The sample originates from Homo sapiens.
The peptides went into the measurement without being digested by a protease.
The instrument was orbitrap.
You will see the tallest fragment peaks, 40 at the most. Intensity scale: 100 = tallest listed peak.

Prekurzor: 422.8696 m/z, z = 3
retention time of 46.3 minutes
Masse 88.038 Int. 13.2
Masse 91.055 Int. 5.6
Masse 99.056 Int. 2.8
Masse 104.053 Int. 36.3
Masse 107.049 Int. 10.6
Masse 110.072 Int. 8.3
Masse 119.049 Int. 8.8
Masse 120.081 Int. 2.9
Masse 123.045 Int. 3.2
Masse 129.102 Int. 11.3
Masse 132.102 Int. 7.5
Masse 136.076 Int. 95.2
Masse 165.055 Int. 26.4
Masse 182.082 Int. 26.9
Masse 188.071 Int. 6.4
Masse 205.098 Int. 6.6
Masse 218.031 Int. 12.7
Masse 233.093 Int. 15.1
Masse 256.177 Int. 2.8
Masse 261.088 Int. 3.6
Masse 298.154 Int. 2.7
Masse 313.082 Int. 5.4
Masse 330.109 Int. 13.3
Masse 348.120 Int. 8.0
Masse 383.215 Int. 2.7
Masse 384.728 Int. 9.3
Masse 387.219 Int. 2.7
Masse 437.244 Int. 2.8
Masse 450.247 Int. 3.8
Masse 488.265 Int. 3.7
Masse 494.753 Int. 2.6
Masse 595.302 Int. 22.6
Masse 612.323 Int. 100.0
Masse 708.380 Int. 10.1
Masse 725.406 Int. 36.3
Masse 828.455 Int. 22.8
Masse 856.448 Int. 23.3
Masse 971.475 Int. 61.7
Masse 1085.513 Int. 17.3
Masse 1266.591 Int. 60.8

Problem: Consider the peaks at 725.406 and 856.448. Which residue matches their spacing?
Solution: Peak-to-peak difference 131.042; matches methionine (M), residue mass 131.040.

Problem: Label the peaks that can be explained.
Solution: 182.08: y1; 612.32: b5; 725.41: b6; 856.45: b7; 971.48: b8; 1085.51: b9; 383.22: b3-NH3; 595.30: b5-NH3; 298.15: b5-NH3²⁺; 708.38: b6-NH3; 828.46: a7; 1266.59: precursor; 88.04: imm(D); 104.05: imm(M); 136.08: imm(Y)

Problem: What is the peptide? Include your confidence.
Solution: RSRPDLMDNY 99%